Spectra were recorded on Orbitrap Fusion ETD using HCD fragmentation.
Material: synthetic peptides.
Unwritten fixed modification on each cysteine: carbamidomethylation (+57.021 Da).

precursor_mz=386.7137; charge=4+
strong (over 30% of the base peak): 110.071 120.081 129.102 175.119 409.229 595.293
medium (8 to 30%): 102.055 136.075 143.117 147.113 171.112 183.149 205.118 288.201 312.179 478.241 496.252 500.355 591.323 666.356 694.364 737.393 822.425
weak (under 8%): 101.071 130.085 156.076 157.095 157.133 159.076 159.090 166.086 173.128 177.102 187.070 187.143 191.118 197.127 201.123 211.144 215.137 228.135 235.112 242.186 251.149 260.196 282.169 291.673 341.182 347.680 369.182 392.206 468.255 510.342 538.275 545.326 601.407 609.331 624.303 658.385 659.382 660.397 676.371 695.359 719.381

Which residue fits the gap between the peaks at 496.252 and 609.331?
Peak-to-peak difference 113.079; matches leucine or isoleucine (L/I), residue mass 113.084.

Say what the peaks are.
175.119 is y(1) | 312.179 is y(2) | 409.229 is y(3) | 205.118 is y(3)++ | 538.275 is y(4) | 595.293 is y(5) | 694.364 is y(6) | 347.680 is y(6)++ | 822.425 is y(8) | 468.255 is y(9)++ | 171.112 is b(2) | 496.252 is b(5) | 609.331 is b(6) | 392.206 is y(3)-NH3 | 478.241 is b(5)-H2O | 591.323 is b(6)-H2O | 143.117 is a(2) | 129.102 is internal VG-CO | 157.095 is internal VG | 159.076 is internal GE-CO | 187.070 is internal GE | 187.143 is internal TL-CO | 197.127 is internal TL-H2O | 215.137 is internal TL | 228.135 is internal GAV | 102.055 is imm E | 110.071 is imm H | 695.359 is y(6) isotope

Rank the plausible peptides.
LGSHTLLGAVGEPHR (confidence 0.99)

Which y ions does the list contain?
y1, y2, y3, y4, y5, y6, y8 and y9.

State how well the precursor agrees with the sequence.
Using the theoretical m/z of 386.7139, one obtains an error of -0.6 ppm.

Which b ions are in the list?
b2, b5 and b6.